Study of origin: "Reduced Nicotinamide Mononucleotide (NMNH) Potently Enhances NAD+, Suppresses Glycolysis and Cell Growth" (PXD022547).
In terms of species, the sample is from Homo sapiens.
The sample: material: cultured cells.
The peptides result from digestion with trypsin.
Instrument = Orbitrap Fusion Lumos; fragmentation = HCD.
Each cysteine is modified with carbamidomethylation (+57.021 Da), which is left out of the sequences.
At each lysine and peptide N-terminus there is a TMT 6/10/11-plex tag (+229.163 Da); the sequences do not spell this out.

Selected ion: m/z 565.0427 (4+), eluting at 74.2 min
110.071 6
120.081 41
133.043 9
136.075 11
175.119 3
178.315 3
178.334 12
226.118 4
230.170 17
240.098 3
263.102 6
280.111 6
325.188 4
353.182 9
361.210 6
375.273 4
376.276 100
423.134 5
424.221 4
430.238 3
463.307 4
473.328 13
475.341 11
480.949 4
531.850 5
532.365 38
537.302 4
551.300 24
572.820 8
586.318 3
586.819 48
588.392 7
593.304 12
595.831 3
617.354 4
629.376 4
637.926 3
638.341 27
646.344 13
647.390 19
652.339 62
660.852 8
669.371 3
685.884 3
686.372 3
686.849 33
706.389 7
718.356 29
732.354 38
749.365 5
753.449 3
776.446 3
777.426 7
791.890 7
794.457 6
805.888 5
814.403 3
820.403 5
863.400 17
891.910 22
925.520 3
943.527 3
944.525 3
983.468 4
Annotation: 376.276 y1 +K | 475.341 y2 +V | 532.365 y3 +G | 647.390 y4 +D | 794.457 y5 +F | 361.210 b1 +M | 646.344 b4 +LGN(+0.98) | 430.238 b6++ +GR | 551.300 b8++ +LE | 586.819 b9++ +A | 652.339 b10++ +M | 732.354 b11++ +C | 805.888 b12++ +F | 863.400 b13++ +D | 891.910 b14++ +G | 629.376 y4-H2O | 776.446 y5-H2O | 263.102 int. FD | 423.134 int. CFD | 120.081 imm F | 133.043 imm C(cam) | 230.170 tag ion
Peptide matches:
1. MLGN(+0.98)GRLEAMCFDGVK (prob. 98%)
Modified residues: deamidation on N4; Elemental formula: C91[13C]8H163N23[15N]2O28S3; Calculated monoisotopic mass: 2256.1471 Da; Precursor error: -2.4 ppm; Intensity explained: 63%; Bond coverage: 11 of 15; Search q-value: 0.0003; Observed mass: 2256.142 Da